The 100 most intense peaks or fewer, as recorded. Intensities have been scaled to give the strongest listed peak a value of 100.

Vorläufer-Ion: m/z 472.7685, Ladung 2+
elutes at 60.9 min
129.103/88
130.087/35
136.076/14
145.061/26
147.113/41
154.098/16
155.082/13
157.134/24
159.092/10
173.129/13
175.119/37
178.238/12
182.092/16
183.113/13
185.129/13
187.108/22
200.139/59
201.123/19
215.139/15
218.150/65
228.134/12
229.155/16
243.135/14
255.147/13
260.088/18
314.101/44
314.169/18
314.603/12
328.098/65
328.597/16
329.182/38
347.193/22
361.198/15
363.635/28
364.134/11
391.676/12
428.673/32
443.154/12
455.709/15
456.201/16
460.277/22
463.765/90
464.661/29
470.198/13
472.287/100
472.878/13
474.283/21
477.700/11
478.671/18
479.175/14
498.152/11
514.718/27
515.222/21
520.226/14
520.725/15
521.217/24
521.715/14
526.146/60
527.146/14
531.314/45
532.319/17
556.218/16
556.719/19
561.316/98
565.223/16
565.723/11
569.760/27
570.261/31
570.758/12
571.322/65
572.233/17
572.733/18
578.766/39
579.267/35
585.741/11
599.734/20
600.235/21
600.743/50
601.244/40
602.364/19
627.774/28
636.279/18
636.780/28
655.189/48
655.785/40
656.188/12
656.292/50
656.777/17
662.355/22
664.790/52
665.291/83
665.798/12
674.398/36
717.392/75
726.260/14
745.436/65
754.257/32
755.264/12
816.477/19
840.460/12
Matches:
  QAALSLWR: 0.99
Mods: none
Calculated mass: 943.5240 Da
Precursor mass error: -1.6 ppm
Matched intensity: 14%
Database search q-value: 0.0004
Measured neutral mass: 943.522 Da
Order not fixed by the main ion series: S5-L6
Peak labels:
159.092	Imm-W
175.119	y(1)
182.092	b(2)-H2O
361.198	y(2)
463.765	p-H2O++
561.316	y(4)
674.398	y(5)
745.436	y(6)
816.477	y(7)

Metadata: The sample material stems from Moorella thermoacetica ATCC 39073. Experimental condition: strain: ATCC 39073. The protease here was trypsin. The measurements used Orbitrap Fusion Lumos as the mass spectrometer and HCD for fragmentation.